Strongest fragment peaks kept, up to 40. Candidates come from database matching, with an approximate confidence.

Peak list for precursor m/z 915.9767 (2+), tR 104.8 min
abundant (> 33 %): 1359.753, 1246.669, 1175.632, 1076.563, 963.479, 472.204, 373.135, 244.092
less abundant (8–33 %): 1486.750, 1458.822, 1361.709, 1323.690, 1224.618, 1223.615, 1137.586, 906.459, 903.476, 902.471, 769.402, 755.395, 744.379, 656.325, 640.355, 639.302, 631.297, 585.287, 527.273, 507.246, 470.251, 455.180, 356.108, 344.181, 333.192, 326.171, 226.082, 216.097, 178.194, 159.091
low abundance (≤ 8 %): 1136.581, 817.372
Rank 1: NEEVLAVLGHELGHWK (99%)
PTMs: none
Share of listed intensity explained: 81%
Bonds covered: 13 of 15
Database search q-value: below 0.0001
Order taken from the database: N1-E2, W15-K16
Peak annotations: b3 at 373.14, b2 at 244.09, y9 at 1076.56, y8 at 963.48, y11 at 1246.67, y12 at 1359.75, y10 at 1175.63, b4 at 472.20, b6 at 656.33, y2 at 333.19, y7 at 906.46, y4 at 527.27, b5 at 585.29, y5 at 640.36, y13 at 1458.82, b6-NH3 at 639.30, y6 at 769.40, a2 at 216.10, b2-H2O at 226.08, b7 at 755.40, y3 at 470.25, b3-NH3 at 356.11, b4-NH3 at 455.18, immonium W at 159.09, b13 at 1361.71

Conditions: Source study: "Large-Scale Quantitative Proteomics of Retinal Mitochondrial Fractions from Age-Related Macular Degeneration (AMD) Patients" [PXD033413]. Organism(s): Homo sapiens. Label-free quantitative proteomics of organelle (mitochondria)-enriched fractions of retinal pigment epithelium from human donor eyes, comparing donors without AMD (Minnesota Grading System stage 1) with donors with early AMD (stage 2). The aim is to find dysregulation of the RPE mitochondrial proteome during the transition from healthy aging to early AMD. Sample conditions: material: retinal pigment epithelium, organelle-enriched fraction; clinical group: no AMD (Minnesota Grading System stage 1). The digest was prepared with trypsin. Measured on Orbitrap Fusion Lumos.